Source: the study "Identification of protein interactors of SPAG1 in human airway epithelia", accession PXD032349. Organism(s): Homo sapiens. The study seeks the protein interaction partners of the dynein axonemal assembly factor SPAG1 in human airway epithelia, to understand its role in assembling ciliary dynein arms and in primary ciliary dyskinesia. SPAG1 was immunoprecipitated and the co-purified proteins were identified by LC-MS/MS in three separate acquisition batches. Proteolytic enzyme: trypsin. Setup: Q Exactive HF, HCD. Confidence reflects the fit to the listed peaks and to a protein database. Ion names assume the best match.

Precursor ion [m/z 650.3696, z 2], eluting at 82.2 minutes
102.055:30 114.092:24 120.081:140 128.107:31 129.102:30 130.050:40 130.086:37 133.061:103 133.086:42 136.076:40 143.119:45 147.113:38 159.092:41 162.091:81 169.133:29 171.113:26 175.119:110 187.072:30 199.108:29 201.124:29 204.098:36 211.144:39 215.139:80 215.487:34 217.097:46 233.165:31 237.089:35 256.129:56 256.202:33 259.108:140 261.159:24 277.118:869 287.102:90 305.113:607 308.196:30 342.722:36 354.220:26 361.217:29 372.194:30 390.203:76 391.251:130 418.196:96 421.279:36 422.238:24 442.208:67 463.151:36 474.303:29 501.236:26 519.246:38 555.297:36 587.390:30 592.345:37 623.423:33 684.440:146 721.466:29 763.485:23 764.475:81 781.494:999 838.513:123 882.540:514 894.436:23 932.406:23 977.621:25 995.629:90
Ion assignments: 175.119 y1 | 361.217 y3 | 474.303 y4 | 587.390 y5 | 684.440 y6 | 342.722 y6(2+) | 781.494 y7 | 391.251 y7(2+) | 882.540 y8 | 995.629 y9 | 305.113 b2 | 418.196 b3 | 519.246 b4 | 763.485 y7-18 | 764.475 y7-17 | 977.621 y9-18 | 287.102 b2-18 | 501.236 b4-18 | 130.050 a1 | 277.118 a2 | 390.203 a3 | 171.113 internal TP-28 | 199.108 internal TP | 201.124 internal LS | 211.144 internal PL | 215.139 internal LT | 233.165 internal FL-28 | 261.159 internal FL | 308.196 internal PPL | 421.279 internal PPLL | 120.081 imm. F
Candidate: (+42.01)-DFLTPPLLSVR (confidence 0.75)